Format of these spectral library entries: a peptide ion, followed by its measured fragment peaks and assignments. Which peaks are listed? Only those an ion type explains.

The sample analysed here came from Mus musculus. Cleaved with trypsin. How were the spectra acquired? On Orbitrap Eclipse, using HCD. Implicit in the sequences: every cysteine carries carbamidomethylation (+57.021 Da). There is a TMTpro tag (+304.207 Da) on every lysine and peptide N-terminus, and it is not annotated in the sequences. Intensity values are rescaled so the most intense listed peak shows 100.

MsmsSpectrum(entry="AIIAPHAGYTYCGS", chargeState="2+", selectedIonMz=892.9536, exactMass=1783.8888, msms=[(110.071,6,"imm. H"),(136.076,6,"imm. Y"),(207.124,10,"int PH-CO"),(218.059,3,"int CG"),(235.119,16,"int PH"),(305.091,4,"y3-H2O"),(305.214,3,"intact tag"),(306.156,6,"int APH"),(322.140,2,"int GYT"),(323.102,9,"y3"),(324.101,5,"int YC"),(348.257,3,"a1"),(363.178,6,"int PHAG"),(376.252,24,"b1"),(393.177,2,"int AGYT"),(461.340,6,"a2"),(486.165,3,"y4"),(489.336,36,"b2"),(489.806,21,"b7++"),(518.317,44,"b8++"),(526.241,5,"int PHAGY"),(574.425,4,"a3"),(599.849,12,"b9++"),(602.420,46,"b3"),(641.368,32,"b10-H2O++"),(645.462,4,"a4"),(650.373,7,"b10++"),(673.457,100,"b4"),(722.901,3,"b11-H2O++"),(731.905,2,"b11++"),(770.509,5,"b5"),(878.336,2,"y8"),(879.574,4,"a6"),(907.568,11,"b6"),(978.606,3,"b7"),(1015.394,6,"y9"),(1094.435,2,"y10-H2O"),(1112.446,22,"y10"),(1183.485,4,"y11")])
Match probability: 99%